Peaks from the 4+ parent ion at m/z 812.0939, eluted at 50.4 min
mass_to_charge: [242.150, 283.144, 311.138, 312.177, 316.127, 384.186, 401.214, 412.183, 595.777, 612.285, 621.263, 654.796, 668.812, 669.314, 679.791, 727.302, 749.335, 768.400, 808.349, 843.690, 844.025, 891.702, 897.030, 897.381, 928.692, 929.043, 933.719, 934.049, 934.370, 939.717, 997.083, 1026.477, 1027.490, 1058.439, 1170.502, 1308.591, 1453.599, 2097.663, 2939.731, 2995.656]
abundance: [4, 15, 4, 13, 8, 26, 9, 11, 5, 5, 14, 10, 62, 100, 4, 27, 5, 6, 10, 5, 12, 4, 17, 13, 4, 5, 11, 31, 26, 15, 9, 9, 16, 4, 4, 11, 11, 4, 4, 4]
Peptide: SGNGIQC(+57.02)TDVDEC(+57.02)KEVPDAC(+57.02)FNHNGEHR
Chance of being right: 90%
PTMs: carbamidomethylation on C7, carbamidomethylation on C13 and carbamidomethylation on C20 | Intensity explained: 26% | Backbone bonds with an ion: 9 of 27 | Protein: Thrombospondin-1 (THBS1, P07996) | Species: Homo sapiens | Neutral mass: 3244.346 Da | Order not shown by the fragments: S1-G4, T8-V16, P17-D18, A19-N22, N24-E26, H27-R28
Ion assignments: y2 at 312.18; b4 at 316.13; b5-NH3 at 412.18; y5 at 612.29; y10^2 at 621.26; y12^2 at 727.30; y6 at 749.34; y21^3 at 843.69; y21^3 13C at 844.03; y22^3 at 897.03; y23^3 at 939.72; y12 at 1453.60

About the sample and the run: Source species: Homo sapiens. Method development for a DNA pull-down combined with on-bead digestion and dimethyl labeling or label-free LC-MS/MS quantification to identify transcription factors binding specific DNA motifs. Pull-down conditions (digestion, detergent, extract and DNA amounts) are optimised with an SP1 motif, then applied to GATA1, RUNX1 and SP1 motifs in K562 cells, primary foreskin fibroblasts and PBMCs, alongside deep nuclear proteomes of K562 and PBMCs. Ion dissociation was performed by HCD.